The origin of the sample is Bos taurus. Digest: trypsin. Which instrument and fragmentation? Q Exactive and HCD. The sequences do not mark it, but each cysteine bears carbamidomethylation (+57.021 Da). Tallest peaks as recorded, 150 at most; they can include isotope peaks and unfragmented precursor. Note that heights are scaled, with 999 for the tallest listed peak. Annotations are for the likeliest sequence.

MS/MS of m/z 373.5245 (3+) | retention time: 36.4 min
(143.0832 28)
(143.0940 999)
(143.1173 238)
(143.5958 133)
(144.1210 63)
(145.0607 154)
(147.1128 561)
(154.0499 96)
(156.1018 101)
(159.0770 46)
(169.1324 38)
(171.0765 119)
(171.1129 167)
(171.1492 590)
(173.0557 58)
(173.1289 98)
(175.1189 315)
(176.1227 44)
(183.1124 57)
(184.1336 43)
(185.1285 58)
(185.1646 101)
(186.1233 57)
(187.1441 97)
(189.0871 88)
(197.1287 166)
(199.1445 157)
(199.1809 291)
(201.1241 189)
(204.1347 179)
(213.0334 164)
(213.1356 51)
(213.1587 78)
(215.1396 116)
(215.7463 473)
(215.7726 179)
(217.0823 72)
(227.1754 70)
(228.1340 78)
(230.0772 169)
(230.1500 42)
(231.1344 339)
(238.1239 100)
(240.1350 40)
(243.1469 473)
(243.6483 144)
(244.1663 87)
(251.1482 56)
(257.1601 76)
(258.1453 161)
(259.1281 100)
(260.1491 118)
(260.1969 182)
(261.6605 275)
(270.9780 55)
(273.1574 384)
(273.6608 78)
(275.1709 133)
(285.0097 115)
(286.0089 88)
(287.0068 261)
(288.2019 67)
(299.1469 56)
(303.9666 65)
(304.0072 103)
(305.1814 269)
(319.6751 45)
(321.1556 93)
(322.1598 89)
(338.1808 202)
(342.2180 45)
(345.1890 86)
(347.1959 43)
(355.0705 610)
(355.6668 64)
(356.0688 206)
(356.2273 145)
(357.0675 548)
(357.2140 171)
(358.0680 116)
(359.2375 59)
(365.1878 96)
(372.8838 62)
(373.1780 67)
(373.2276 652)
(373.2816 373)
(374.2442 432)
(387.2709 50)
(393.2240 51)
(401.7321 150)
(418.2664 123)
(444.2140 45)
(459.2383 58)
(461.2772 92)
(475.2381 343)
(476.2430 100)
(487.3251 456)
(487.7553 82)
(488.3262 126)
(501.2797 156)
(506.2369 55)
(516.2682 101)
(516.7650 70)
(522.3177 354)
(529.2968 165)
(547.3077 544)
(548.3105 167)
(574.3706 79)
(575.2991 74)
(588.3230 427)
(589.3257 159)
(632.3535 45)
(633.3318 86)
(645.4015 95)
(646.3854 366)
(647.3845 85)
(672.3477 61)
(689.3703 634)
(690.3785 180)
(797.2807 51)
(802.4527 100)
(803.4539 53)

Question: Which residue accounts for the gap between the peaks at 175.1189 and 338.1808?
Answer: The two peaks differ by 163.0619; this matches tyrosine (Y), residue mass 163.0633.

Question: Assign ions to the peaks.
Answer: y1 +R at 175.12, y2 +Y at 338.18, y3 +H at 475.24, y3(2+) at 238.12, y4 +L at 588.32, y5 +T at 689.37, y5(2+) at 345.19, y6 +L at 802.45, y6(2+) at 401.73, y7(2+) +D at 459.24, y8(2+) +G at 487.76, y9(2+) +G at 516.27, b2 +SG at 145.06, y2-NH3 at 321.16, y5-NH3 at 672.35, y6-NH3(2+) at 393.22, y1 M+1 at 176.12, y3 M+1 at 476.24, y9(2+) M+1 at 516.77, y4 M+1 at 589.33, y5 M+1 at 690.38, y6 M+1 at 803.45

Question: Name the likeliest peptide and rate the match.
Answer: SGGDLTLHYR
Posterior probability: 0.99
Other contenders: none in contention

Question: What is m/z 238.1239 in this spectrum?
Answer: m/z 238.1239 is y3(2+): the last 3 residues (HYR), charge 2+.

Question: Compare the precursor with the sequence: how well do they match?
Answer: Theory gives m/z 373.5245; the error is then 0.0 ppm.

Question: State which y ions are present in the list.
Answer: y1, y2, y3, y4, y5, y6, y7, y8 and y9.

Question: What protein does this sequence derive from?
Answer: WD repeat-containing protein 48 (WDR48, Q32PG3), residues 664 to 673.